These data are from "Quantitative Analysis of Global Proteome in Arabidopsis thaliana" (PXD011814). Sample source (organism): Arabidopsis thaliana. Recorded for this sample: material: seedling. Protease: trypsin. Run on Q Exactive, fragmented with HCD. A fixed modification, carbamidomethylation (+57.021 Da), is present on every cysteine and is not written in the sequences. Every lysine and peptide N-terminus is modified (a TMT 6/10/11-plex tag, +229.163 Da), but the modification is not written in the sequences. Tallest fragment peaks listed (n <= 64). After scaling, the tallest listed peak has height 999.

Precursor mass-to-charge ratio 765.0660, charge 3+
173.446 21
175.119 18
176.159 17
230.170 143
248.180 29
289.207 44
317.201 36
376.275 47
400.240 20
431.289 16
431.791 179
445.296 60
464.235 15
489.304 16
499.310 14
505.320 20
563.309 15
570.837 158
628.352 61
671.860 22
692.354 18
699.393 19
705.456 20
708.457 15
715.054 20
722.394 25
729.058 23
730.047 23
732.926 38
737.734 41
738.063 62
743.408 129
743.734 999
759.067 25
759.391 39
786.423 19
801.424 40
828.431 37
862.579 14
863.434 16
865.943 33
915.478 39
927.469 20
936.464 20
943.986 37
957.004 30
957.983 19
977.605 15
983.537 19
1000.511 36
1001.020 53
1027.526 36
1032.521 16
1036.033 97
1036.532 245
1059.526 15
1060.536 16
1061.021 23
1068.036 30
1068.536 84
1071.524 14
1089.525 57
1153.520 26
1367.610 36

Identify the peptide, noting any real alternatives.
SM(+15.99)VEASTSDYDKEK
Match confidence: almost certain

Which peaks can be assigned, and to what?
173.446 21 ?
175.119 18 ?
176.159 17 ?
230.170 143 tag ion
248.180 29 ?
289.207 44 a1
317.201 36 b1
376.275 47 y1
400.240 20 b2-64
431.289 16 ?
431.791 179 y3(2+)
445.296 60 ?
464.235 15 b2
489.304 16 y4(2+)
499.310 14 b3-64
505.320 20 y2
563.309 15 b3
570.837 158 y5(2+)
628.352 61 y6(2+)
671.860 22 y7(2+)
692.354 18 b4
699.393 19 ?
705.456 20 ?
708.457 15 ?
715.054 20 ?
722.394 25 y8(2+)
729.058 23 ?
730.047 23 ?
732.926 38 ?
737.734 41 ?
738.063 62 ?
743.408 129 ?
743.734 999 precursor-64(3+)
759.067 25 precursor-18(3+)
759.391 39 precursor-17(3+)
786.423 19 b6-64
801.424 40 y10(2+)
828.431 37 ?
862.579 14 y3
863.434 16 ?
865.943 33 y11(2+)
915.478 39 y12(2+)
927.469 20 ?
936.464 20 ?
943.986 37 ?
957.004 30 ?
957.983 19 ?
977.605 15 y4
983.537 19 ?
1000.511 36 ?
1001.020 53 ?
1027.526 36 ?
1032.521 16 ?
1036.033 97 ?
1036.532 245 ?
1059.526 15 ?
1060.536 16 ?
1061.021 23 ?
1068.036 30 ?
1068.536 84 ?
1071.524 14 ?
1089.525 57 b9-64
1153.520 26 b9
1367.610 36 b11-64